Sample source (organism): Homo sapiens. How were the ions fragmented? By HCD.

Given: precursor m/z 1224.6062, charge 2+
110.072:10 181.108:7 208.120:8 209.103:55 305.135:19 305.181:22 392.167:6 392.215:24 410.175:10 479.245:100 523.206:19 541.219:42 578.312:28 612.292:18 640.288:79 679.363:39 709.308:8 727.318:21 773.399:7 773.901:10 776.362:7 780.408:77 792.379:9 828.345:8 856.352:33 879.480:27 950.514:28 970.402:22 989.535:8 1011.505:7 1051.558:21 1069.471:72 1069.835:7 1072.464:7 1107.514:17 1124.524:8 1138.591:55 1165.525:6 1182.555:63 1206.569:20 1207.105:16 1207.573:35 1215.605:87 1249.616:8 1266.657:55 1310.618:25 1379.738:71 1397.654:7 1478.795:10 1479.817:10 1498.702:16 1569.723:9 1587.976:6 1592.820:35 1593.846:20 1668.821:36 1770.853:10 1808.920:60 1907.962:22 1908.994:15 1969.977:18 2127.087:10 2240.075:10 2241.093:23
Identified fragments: 305.181 [y3] | 392.215 [y4] | 479.245 [y5] | 578.312 [y6] | 679.363 [y7] | 780.408 [y8] | 879.480 [y9] | 950.514 [y10] | 1051.558 [y11] | 1138.591 [y12] | 1266.657 [y13] | 1379.738 [y14] | 1478.795 [y15] | 1592.820 [y16] | 1808.920 [y18] | 1907.962 [y19] | 2240.075 [y22] | 209.103 [b2] | 410.175 [b4] | 541.219 [b5] | 640.288 [b6] | 727.318 [b7] | 856.352 [b8] | 970.402 [b9] | 1069.471 [b10] | 1182.555 [b11] | 1310.618 [b12] | 1397.654 [b13] | 1498.702 [b14] | 1569.723 [b15] | 1668.821 [b16] | 1969.977 [b19] | 1249.616 [y13-NH3] | 1011.505 [y20-NH3²⁺] | 305.135 [b3-H2O] | 392.167 [b4-H2O] | 523.206 [b5-H2O] | 709.308 [b7-H2O] | 1165.525 [b11-NH3] | 776.362 [b15-H2O²⁺] | 181.108 [a2] | 612.292 [a6] | 1215.605 [precursor-H2O²⁺] | 110.072 [H immonium] | 2241.093 [y22 13C]
Sequence: HANSMVSENVIQSTAVTTVSSGTK [0.99]
Calculated monoisotopic mass: 2447.1962 Da | Share of listed intensity explained: 86% | Protein match: Aminoacyl tRNA synthase complex-interacting multifunctional protein 1 (AIMP1, Q12904) | Protein positions: 87-110 | Taxon: Homo sapiens | Residues whose order the peaks leave open: H1-A2, N3-S4, G22-K24